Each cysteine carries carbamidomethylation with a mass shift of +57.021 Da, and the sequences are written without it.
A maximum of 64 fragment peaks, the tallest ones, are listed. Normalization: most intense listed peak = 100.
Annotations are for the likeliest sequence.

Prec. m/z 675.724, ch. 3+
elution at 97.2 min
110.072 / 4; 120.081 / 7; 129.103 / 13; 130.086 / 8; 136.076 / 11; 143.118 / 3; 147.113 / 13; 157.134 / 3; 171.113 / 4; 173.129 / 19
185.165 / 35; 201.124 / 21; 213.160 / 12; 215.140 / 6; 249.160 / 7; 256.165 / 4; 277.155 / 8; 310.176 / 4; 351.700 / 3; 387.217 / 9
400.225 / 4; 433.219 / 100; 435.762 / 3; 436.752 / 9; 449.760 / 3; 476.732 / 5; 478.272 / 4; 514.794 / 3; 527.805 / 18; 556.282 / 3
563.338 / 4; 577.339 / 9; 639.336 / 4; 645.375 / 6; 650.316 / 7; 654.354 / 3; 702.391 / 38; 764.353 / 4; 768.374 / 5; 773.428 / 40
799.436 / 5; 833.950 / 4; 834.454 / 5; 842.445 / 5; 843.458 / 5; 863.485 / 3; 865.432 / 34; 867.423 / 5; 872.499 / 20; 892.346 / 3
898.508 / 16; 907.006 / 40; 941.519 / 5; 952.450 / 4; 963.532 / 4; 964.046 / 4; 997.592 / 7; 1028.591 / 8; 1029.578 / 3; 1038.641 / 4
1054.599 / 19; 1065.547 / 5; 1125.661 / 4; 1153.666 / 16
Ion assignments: 773.43 [y8], 907.01 [y19++], 702.39 [y7], 185.17 [a2], 201.12 [internal-IS], 872.50 [y9], 1054.60 [b11], 173.13 [internal-IS-CO], 527.81 [b11++], 1153.67 [b12], 898.51 [b9], 147.11 [y1], 129.10 [y1-H2O], 213.16 [b2], 436.75 [y9++], 577.34 [b12++], 387.22 [b4], 1028.59 [y11], 130.09 [y1-NH3], 997.59 [b10], 645.38 [y6], 799.44 [b8], 256.17 [internal-VVG], 171.11 [internal-AV], 963.53 [y20++], 400.23 [b8++], 351.70 [y7++], 143.12 [internal-AV-CO], 449.76 [b9++], 863.49 [y18++], 514.79 [y11++]
Match: VISSANRAVVGVVAGGGRIDK, probability 99%
Modifications: none; Backbone bonds with an ion: 13 of 20; Species: Homo sapiens; Stretches of unproven order: A5-A8, G16-D20

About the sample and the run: Sample species: Homo sapiens. The sample: method: Q Exactive, LC-MS/MS. The enzyme used for digestion was trypsin. For these spectra the fragmentation method was HCD.